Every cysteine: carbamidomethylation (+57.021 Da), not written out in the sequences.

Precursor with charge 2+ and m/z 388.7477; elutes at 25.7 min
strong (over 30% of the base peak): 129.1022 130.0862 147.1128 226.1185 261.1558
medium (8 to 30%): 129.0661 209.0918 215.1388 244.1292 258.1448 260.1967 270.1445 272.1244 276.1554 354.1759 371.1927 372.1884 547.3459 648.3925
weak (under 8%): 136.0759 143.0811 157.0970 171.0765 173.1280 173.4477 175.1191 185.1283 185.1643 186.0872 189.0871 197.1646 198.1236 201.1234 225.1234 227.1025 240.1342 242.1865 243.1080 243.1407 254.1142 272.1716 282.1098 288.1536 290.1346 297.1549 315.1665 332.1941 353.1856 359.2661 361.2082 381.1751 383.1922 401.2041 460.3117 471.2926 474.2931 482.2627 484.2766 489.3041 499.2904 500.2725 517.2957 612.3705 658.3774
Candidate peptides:
- KTSTVLK - 99%
Mods: none; Formula: C34H65N9O11; Monoisotopic mass: 775.4804 Da; Precursor mass error: +0.6 ppm; Intensity explained: 49%; Bonds covered: 6 of 6; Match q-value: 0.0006; Taxon: Homo sapiens; Observed mass: 775.481 Da
Peak labels:
- 129.1022: y1-H2O
- 147.1128: y1
- 130.0862: y1-NH3
- 648.3925: y6
- 260.1967: y2
- 272.1244: internal-TST-H2O
- 547.3459: y5
- 270.1445: internal-STV-H2O
- 359.2661: y3
- 290.1346: internal-TST
- 460.3117: y4
- 517.2957: b5
- 489.3041: a5
- 288.1536: internal-STV
- 499.2904: b5-H2O
- 500.2725: b5-NH3
- 242.1865: y2-H2O
- 401.2041: b4-NH3
- 612.3705: b6-H2O

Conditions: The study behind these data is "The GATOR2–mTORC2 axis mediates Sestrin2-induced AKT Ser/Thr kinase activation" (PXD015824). Organism of origin: Homo sapiens. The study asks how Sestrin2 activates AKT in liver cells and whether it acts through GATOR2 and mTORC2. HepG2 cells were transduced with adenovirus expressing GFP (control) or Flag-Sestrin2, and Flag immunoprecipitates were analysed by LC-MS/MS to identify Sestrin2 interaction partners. The sample: strain: HepG2; material: cell lysate; extract: anti-Flag pull-down; time: 24 h after adenovirus. Cleavage enzyme: trypsin. Fragmentation by HCD; spectra measured on Orbitrap Fusion.